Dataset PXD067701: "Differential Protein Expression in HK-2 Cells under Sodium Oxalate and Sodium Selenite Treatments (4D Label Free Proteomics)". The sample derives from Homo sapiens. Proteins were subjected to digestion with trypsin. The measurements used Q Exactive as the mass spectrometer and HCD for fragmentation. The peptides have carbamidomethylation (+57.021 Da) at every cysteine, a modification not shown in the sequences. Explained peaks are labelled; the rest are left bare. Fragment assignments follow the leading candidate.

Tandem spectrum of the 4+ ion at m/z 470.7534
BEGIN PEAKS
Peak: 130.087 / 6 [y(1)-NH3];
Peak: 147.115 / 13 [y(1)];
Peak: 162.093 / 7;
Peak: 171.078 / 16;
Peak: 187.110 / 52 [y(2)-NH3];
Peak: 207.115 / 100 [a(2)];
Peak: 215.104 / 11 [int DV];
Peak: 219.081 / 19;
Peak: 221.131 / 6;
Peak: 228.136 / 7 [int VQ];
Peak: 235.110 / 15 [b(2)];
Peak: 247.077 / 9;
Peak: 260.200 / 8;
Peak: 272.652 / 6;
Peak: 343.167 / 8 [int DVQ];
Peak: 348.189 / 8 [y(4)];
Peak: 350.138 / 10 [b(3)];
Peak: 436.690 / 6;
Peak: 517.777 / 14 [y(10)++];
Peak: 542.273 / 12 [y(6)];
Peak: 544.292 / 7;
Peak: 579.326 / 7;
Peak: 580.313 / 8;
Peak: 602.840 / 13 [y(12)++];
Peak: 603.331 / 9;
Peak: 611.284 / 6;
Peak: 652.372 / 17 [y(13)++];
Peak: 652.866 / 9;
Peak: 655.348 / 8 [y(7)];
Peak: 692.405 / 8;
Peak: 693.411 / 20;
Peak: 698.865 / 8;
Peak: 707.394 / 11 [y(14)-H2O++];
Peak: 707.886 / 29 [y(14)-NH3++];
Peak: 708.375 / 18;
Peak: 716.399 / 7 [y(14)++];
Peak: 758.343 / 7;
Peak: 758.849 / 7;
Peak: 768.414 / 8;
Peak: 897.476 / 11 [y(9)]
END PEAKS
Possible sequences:
* SFDVQVGLHELLGHGSGK (99%)
PTMs: none; Elemental formula: C83H130N24O26; Monoisotopic mass: 1878.9588 Da; Error: +13.6 ppm; Cleavages seen: 11 of 17; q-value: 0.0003; Protein: Dipeptidyl peptidase 3 (DPP3, Q9NY33); Organism: Homo sapiens; Cleavage: one end was not made by the enzyme; Residues whose order the peaks leave open: S1-F2, G7-L8, E10-L11, G13-H14, G15-G17